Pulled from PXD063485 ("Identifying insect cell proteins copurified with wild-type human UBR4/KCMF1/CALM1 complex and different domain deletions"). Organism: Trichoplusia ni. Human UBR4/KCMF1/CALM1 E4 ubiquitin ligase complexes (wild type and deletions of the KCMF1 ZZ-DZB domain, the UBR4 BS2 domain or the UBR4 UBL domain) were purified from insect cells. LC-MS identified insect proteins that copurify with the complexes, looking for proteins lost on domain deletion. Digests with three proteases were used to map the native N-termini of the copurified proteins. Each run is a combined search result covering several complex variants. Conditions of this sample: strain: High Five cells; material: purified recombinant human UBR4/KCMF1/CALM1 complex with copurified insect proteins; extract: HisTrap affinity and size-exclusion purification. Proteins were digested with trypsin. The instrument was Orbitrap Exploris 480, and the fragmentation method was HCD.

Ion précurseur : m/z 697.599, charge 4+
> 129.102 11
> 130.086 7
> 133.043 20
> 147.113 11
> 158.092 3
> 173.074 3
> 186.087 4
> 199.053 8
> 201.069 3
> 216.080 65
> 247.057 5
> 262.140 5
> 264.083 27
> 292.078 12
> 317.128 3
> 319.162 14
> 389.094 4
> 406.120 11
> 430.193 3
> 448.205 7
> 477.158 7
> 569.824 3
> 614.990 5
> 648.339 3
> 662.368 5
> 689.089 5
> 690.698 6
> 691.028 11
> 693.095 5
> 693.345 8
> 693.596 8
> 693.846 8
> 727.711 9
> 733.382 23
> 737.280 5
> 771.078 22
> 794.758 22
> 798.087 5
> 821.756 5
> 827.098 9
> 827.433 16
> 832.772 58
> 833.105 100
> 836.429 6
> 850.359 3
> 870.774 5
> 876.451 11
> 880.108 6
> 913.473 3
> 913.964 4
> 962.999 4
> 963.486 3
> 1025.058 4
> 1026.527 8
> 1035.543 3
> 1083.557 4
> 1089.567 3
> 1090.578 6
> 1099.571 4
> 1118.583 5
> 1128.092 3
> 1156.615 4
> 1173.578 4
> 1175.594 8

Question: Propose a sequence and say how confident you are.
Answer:
  C(+57.02)MNALQQVTARQGRPILIC(+57.02)EEGDK, probability 0.99

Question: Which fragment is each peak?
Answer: {"147.113": "y1", "262.140": "y2", "319.162": "y3", "448.205": "y4", "737.280": "y6", "850.359": "y7", "1173.578": "y10", "614.990": "y16+++", "1035.543": "y18++", "690.698": "y18+++", "1099.571": "y19++", "733.382": "y19+++", "771.078": "y20+++", "794.758": "y21+++", "832.772": "y22+++", "876.451": "y23+++", "292.078": "b2", "406.120": "b3", "477.158": "b4", "129.102": "y1-H2O", "130.086": "y1-NH3", "430.193": "y4-H2O", "913.473": "y16-NH3++", "962.999": "y17-NH3++", "1026.527": "y18-H2O++", "1090.578": "y19-H2O++", "389.094": "b3-NH3", "133.043": "a1", "264.083": "a2", "693.095": "prec-H2O++++", "693.345": "prec-NH3++++", "158.092": "NA-CO internal", "186.087": "NA internal", "317.128": "MNA internal", "691.028": "y18+++ 13C", "693.596": "prec-NH3++++ 13C", "693.846": "prec-NH3++++ 13C2", "833.105": "y22+++ 13C"}

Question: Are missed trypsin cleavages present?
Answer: Count: 1. Location: after R11.